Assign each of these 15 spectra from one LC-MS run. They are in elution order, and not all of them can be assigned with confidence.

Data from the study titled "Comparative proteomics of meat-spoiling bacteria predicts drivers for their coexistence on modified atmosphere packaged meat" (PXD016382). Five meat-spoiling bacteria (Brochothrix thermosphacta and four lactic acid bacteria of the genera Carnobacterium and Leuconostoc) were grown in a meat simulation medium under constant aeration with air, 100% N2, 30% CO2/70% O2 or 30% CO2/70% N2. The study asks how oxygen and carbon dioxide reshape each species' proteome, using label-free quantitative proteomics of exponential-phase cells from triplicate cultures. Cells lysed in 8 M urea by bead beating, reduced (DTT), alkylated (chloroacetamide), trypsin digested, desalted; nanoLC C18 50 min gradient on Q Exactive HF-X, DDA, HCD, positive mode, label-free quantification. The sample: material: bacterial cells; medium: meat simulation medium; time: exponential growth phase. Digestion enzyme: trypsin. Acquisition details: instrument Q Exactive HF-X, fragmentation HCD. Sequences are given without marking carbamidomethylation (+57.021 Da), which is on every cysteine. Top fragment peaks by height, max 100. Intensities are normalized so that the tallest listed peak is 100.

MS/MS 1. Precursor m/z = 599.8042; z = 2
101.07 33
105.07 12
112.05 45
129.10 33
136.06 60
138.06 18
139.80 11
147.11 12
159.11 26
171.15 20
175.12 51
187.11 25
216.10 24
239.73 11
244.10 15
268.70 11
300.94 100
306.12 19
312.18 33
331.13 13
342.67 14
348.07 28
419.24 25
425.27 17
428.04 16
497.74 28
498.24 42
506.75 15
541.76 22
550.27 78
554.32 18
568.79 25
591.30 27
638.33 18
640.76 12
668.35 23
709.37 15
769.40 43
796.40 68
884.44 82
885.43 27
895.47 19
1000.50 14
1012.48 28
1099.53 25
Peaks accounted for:
mz,ion
101.07,imm Q
159.11,a2
175.12,y1
187.11,b2
312.18,y2
331.13,int SQD
425.27,y3
497.74,y8-H2O 2+
498.24,y8-NH3 2+
506.75,y8 2+
541.76,y9-NH3 2+
550.27,y9 2+
554.32,y4
668.35,y5
769.40,y6
884.44,y7
1099.53,y9
Call: VSQDTNELHR
Estimated probability: 0.99
Mass error: +16.7 ppm; Explained intensity: 44%; Bonds covered: 9 of 9; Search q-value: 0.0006
Probable co-eluting peptide: ASM[+15.9949]VSAGDYKR [z=2] - b3 306.12, y5 638.33, y6 709.37, y7 796.40

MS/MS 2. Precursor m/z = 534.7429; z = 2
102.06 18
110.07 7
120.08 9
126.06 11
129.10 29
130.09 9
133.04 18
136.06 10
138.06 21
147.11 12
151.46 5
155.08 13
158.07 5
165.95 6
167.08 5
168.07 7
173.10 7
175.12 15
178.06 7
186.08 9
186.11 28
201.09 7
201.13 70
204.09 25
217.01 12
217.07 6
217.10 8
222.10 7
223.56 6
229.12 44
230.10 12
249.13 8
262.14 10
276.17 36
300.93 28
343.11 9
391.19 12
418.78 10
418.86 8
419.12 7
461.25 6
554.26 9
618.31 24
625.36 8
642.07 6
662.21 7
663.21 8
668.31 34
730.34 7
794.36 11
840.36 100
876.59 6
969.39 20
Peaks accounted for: -
Call: unidentified

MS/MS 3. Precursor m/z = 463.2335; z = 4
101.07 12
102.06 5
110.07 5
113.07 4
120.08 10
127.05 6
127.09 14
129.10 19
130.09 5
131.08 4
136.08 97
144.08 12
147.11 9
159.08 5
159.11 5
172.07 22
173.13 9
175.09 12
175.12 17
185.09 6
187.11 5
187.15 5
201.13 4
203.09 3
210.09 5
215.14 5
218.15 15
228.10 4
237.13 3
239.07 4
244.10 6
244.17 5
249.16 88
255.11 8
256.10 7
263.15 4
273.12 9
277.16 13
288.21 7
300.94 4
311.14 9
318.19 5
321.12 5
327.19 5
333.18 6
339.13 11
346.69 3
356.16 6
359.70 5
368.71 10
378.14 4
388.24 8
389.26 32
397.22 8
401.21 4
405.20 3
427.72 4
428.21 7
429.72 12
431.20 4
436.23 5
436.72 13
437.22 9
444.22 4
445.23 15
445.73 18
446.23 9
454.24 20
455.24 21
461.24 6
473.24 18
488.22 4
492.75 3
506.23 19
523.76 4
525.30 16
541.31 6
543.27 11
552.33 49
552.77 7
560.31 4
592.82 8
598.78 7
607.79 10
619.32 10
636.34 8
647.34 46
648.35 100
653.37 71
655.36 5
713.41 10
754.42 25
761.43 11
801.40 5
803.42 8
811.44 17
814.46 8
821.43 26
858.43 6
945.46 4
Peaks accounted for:
mz,ion
101.07,imm Q
102.06,imm E
110.07,imm H
120.08,imm F
175.12,y1
263.15,y4 2+
388.24,y3
401.21,y6 2+
429.72,y7 2+
444.22,b8-H2O 2+
473.24,y8 2+
488.22,b13 3+
506.23,b4
523.76,y9 2+
525.30,y4
543.27,y10-H2O 2+
598.78,b11 2+
607.79,y11-NH3 2+
619.32,b5
801.40,y6
858.43,y7
945.46,y8
Call: KM[+15.9949]TELQGTSGFEHNVR
Estimated probability: 0.90
Mass error: +14.1 ppm; Explained intensity: 15%; Bonds covered: 10 of 15; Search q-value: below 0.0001
Probable co-eluting peptide: NGTTYTLR [z=2] - b2 172.07, b3 273.12, y2 288.21, y3 389.26, y5 653.37, y6 754.42, y7 811.44

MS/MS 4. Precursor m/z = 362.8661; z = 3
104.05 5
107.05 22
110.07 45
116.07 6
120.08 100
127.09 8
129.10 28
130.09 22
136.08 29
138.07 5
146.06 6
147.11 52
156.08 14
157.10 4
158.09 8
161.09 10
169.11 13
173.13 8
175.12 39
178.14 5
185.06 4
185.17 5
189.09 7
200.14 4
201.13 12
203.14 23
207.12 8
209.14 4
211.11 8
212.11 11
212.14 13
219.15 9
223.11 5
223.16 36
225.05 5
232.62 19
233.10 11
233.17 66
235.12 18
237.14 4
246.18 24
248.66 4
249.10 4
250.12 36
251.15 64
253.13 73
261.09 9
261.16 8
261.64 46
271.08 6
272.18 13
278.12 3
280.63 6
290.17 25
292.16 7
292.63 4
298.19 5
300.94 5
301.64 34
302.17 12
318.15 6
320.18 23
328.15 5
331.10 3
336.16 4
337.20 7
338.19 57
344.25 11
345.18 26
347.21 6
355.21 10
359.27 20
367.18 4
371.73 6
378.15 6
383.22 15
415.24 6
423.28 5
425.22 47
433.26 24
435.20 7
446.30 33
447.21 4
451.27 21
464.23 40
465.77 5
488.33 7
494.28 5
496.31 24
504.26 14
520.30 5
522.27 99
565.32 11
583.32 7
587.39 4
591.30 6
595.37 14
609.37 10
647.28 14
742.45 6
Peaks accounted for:
mz,ion
110.07,imm H
136.08,imm Y
158.09,y1-NH3
175.12,y1
223.16,a2
251.15,b2
261.64,y4 2+
320.18,b3-H2O
338.19,b3
423.28,a4
425.22,y3
433.26,b4-H2O
451.27,b4
504.26,y4-H2O
522.27,y4
565.32,b5
Call: HISINPSYR
Estimated probability: 0.99
Mass error: +13.5 ppm; Explained intensity: 33%; Bonds covered: 6 of 8; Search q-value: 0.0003

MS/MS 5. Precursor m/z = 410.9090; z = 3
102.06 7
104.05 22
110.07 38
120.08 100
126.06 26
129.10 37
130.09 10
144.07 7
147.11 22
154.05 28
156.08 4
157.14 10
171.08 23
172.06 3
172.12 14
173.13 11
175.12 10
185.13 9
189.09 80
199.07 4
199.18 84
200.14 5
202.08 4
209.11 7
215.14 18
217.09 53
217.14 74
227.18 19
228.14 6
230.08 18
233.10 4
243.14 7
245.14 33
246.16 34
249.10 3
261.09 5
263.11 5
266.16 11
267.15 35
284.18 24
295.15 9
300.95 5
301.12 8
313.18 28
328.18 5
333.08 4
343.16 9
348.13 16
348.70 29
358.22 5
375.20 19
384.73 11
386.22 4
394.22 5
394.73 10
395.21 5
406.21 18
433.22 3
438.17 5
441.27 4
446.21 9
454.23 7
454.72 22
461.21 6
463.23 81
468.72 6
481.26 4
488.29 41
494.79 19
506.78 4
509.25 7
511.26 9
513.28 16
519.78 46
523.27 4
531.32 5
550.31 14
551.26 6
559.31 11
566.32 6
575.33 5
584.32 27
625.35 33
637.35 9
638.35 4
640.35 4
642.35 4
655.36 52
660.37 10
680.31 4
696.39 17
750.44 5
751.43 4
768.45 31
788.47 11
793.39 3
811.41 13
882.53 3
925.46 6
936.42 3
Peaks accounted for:
mz,ion
102.06,imm E
129.10,y1-H2O
130.09,y1-NH3
147.11,y1
200.14,y2-H2O
215.14,a2
243.14,b2
266.16,y5 2+
386.22,y7-NH3 2+
394.73,y7 2+
494.79,y9 2+
531.32,y5
550.31,y10-H2O 2+
559.31,y10 2+
642.35,y6-H2O
660.37,y6
788.47,y7
Call: IESLKEEALAK
Estimated probability: 0.90
Mass error: +15.0 ppm; Explained intensity: 12%; Bonds covered: 6 of 10; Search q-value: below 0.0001
Probable co-eluting peptide: SEMIIAATQHK [z=3] - b2 217.09, y2 284.18, b3 348.13, b4 461.21, y4 513.28, y5 584.32, y6 655.36, y7 768.45

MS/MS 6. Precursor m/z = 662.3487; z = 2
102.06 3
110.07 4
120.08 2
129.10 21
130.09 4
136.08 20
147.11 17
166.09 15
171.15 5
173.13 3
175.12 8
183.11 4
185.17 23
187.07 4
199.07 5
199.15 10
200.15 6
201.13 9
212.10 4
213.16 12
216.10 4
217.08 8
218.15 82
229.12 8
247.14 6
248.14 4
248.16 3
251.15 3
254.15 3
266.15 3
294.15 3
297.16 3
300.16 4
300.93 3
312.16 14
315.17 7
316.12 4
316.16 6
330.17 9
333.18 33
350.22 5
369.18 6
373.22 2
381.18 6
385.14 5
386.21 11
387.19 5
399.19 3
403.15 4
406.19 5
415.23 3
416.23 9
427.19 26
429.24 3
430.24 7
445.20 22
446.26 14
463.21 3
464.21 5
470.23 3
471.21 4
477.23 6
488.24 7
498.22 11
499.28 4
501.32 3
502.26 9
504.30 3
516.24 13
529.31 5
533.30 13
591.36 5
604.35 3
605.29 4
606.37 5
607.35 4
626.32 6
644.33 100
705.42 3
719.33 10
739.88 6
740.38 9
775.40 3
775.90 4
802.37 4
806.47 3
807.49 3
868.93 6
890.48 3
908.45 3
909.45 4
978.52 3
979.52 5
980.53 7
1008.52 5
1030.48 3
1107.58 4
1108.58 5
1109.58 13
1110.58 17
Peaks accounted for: -
Call: unassigned

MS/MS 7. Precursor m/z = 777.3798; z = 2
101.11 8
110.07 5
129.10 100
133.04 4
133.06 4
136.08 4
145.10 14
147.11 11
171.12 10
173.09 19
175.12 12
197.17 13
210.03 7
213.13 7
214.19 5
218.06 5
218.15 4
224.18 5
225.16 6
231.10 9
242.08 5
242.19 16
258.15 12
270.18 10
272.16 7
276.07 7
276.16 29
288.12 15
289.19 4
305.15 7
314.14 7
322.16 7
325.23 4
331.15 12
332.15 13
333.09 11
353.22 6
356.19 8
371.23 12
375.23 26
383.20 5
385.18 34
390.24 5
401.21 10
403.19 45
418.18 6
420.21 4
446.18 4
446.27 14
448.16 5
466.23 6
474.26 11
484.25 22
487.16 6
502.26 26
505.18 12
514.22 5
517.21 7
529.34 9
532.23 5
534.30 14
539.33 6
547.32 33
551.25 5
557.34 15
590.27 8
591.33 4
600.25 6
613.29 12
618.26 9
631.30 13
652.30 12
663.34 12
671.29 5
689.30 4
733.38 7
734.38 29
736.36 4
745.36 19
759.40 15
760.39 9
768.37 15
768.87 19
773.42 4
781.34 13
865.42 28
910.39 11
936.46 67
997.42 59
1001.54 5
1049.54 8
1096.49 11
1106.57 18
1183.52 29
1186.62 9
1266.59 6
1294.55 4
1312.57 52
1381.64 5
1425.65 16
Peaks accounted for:
mz,ion
101.11,a1
175.12,y1
214.19,a2
224.18,b2-H2O
225.16,b2-NH3
242.19,b2
353.22,b3-H2O
371.23,b3
403.19,int ESVS
420.21,y3
502.26,b9 2+
529.34,a5
539.33,b5-H2O
551.25,y4
557.34,b5
652.30,y5
768.37,prec-H2O 2+
768.87,prec-NH3 2+
773.42,b7
781.34,y6
910.39,y7
997.42,y8
1096.49,y9
1183.52,y10
1294.55,y11-H2O
1312.57,y11
1425.65,y12
Call: KIESVSEETMNMR
Estimated probability: 0.99
Mass error: +14.5 ppm; Explained intensity: 32%; Bonds covered: 11 of 12; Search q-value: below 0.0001

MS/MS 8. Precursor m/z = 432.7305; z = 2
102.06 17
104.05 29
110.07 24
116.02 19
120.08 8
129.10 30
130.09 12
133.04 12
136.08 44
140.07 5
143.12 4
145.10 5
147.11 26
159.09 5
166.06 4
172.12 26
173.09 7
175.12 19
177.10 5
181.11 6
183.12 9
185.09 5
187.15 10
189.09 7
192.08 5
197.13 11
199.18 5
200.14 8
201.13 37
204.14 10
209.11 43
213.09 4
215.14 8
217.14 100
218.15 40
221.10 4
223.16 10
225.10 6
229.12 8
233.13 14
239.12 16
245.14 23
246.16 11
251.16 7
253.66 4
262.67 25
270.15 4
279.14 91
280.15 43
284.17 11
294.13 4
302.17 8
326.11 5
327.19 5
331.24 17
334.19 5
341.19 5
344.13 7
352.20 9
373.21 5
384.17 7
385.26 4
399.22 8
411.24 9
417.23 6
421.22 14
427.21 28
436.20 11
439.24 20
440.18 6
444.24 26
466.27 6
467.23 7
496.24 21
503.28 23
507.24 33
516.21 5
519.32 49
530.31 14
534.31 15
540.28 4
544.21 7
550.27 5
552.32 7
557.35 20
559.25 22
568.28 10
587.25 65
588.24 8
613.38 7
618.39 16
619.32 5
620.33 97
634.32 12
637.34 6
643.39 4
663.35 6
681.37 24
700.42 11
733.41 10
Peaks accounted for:
mz,ion
104.05,imm M
133.04,imm C(cam)
175.12,y1
217.14,a2
245.14,b2
436.20,y3
507.24,y4
530.31,b5
620.33,y5
733.41,y6
Call: MILATCR
Estimated probability: 0.99
Mass error: +12.4 ppm; Explained intensity: 22%; Bonds covered: 6 of 6; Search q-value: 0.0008
Probable co-eluting peptide: LTHSIEVSTIAK [z=3] - y1 147.11, b2 215.14, y2 218.15, y3 331.24, b3 352.20, b4 439.24, y5 519.32, b5 552.32, y6 618.39, b6 681.37

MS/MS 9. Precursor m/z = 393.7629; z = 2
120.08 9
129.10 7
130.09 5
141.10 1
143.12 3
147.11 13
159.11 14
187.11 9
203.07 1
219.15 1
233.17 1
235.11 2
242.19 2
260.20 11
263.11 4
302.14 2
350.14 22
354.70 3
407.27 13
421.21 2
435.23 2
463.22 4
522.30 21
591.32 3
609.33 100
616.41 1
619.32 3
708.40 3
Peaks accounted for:
mz,ion
130.09,y1-NH3
143.12,a2
147.11,y1
260.20,y2
616.41,y5
Call: LGDLKIK
Estimated probability: 0.60

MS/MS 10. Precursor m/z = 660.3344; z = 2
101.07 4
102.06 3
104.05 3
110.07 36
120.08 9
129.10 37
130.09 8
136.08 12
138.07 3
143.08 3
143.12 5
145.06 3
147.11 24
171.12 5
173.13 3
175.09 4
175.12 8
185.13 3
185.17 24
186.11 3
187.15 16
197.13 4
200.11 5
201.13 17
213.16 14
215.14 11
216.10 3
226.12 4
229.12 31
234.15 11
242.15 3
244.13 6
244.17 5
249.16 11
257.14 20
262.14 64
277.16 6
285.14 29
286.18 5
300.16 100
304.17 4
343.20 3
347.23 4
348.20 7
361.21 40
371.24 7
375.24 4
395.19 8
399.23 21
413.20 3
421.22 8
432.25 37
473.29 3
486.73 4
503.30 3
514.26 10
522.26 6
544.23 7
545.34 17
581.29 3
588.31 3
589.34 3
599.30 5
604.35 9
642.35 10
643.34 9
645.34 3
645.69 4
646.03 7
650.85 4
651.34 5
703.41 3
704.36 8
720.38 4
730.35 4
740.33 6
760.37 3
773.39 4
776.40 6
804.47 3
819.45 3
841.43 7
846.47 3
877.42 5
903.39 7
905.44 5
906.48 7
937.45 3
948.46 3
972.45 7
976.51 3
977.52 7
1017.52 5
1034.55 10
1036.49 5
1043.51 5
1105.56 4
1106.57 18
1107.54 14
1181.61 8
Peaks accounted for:
mz,ion
102.06,imm E
104.05,imm M
110.07,imm H
136.08,imm Y
175.12,y1
249.16,a2
277.16,b2
304.17,y2
348.20,b3
421.22,y7 2+
522.26,y9 2+
704.36,y6
841.43,y7
1043.51,y9
Call: YLAMHGLTEER
Estimated probability: 0.90
Mass error: +15.4 ppm; Explained intensity: 12%; Bonds covered: 6 of 10; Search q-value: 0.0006
Probable co-eluting peptide: LVEGDTVTGTVAR [z=2] - b2 213.16, b4 399.23, y5 503.30, b5 514.26, y6 604.35, y8 804.47, y10 976.51, y11 1105.56

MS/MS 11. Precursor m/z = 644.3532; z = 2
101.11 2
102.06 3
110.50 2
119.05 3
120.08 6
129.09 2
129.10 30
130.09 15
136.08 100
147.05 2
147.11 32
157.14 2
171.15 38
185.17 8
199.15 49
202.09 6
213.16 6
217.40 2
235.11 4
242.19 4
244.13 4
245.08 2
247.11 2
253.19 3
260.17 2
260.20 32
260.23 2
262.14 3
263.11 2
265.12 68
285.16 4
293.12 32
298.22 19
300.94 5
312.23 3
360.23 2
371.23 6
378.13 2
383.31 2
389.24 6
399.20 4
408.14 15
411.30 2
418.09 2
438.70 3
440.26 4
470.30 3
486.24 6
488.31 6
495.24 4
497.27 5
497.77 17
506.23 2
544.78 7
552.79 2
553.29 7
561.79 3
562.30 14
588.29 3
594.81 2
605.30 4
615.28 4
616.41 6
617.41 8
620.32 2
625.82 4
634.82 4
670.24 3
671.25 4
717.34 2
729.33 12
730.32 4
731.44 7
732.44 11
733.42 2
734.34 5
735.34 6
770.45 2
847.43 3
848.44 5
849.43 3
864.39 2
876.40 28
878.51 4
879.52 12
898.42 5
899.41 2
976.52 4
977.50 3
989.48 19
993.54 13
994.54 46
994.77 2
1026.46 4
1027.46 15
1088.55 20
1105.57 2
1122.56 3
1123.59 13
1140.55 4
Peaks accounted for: -
Call: no reliable match

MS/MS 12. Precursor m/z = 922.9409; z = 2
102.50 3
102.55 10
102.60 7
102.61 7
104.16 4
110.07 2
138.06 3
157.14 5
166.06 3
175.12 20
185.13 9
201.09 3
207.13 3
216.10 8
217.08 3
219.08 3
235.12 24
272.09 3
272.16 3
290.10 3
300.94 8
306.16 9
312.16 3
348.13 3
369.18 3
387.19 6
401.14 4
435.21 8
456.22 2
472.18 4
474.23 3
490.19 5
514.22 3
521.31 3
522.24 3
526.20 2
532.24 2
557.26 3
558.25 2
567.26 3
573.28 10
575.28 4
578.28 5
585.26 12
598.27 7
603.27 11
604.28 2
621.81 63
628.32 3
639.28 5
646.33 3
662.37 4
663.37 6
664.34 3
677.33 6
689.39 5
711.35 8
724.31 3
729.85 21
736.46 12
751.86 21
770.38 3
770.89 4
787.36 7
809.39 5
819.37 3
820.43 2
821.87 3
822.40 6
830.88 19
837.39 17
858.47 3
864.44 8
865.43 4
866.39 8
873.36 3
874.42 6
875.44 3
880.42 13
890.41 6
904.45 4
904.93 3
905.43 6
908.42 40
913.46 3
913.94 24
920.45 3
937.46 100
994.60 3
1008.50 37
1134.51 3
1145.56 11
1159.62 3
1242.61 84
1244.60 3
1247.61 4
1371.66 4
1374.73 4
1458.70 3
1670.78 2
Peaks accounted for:
mz,ion
110.07,imm H
157.14,a2
175.12,y1
185.13,b2
207.13,int PH-CO
217.08,int SE
235.12,int PH
272.09,int SDS-H2O
272.16,b3
290.10,int SDS
306.16,int PHA
369.18,b4-H2O
387.19,b4
435.21,y3
456.22,b5-H2O
474.23,b5
573.28,y9 2+
575.28,a6
585.26,b6-H2O
598.27,y4
603.27,b6
621.81,y10 2+
677.33,y11-H2O 2+
711.35,y5
729.85,y12 2+
787.36,y13 2+
809.39,a8
819.37,b8-H2O
821.87,y14-H2O 2+
830.88,y14 2+
837.39,b8
866.39,y15 2+
880.42,a9
890.41,b9-H2O
908.42,b9
913.94,prec-H2O 2+
937.46,y7
1008.50,y8
1134.51,b11
1145.56,y9
1242.61,y10
1247.61,b12
1371.66,y11
1458.70,y12
Call: LASDSEPHAPELYMER
Estimated probability: 0.99
Mass error: +14.2 ppm; Explained intensity: 72%; Bonds covered: 13 of 15; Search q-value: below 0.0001

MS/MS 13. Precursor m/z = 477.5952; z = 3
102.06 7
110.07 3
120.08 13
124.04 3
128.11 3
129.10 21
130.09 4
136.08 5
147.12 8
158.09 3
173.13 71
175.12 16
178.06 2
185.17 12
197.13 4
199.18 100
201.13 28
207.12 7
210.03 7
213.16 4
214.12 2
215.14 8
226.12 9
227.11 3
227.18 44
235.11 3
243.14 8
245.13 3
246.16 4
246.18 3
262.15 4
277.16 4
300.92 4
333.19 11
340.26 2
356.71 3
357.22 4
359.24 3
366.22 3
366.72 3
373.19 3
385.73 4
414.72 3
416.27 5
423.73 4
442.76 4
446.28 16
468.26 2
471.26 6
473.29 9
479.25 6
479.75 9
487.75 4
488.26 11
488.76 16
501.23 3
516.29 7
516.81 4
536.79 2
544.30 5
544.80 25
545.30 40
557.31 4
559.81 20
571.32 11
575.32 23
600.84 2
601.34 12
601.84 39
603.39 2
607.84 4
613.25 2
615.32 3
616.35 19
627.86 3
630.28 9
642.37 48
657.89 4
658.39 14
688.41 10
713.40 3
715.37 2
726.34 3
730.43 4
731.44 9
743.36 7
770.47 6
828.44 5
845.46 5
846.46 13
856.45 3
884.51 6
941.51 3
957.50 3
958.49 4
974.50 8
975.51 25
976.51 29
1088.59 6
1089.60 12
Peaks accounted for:
mz,ion
130.09,y1-NH3
147.12,y1
366.72,y6 2+
423.73,y7 2+
479.25,y8-H2O 2+
479.75,y8-NH3 2+
488.26,y8 2+
544.80,y9 2+
846.46,y7
957.50,y8-H2O
958.49,y8-NH3
975.51,y8
976.51,y8 M+1
1088.59,y9
Call: LNDIENKEAKEK
Estimated probability: 0.30

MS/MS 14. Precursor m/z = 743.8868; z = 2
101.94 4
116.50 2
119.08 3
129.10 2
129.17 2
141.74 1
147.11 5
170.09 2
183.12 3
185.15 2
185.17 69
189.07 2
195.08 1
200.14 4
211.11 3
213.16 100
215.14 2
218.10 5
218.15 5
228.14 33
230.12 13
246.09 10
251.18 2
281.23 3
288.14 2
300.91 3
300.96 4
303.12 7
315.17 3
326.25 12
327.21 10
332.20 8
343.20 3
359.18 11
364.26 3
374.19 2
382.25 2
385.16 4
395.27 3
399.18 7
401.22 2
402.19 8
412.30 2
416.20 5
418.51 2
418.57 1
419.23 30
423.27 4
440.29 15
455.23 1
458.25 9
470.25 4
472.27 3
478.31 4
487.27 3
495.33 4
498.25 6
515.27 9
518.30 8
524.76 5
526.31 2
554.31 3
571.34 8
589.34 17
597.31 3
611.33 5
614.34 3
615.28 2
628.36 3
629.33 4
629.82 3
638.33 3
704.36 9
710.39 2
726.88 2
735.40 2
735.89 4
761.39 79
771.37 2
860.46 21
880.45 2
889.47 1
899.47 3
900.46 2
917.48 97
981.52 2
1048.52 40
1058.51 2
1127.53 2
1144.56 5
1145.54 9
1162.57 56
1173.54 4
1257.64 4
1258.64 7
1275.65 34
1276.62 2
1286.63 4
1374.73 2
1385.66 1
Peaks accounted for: -
Call: unidentified

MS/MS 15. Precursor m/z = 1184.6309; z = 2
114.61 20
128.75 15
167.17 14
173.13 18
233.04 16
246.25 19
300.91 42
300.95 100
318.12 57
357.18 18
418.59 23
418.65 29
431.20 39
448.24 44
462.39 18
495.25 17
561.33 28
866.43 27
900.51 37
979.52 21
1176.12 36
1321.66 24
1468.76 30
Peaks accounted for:
mz,ion
318.12,b3
431.20,b4
448.24,y4
561.33,y5
866.43,b8
900.51,y8
979.52,b9
1176.12,prec-NH3 2+
1321.66,b12
1468.76,b13
Call: DMAIVAQHLLNDFPEIIETAK
Estimated probability: 0.90
Mass error: +13.8 ppm; Explained intensity: 50%; Bonds covered: 8 of 20; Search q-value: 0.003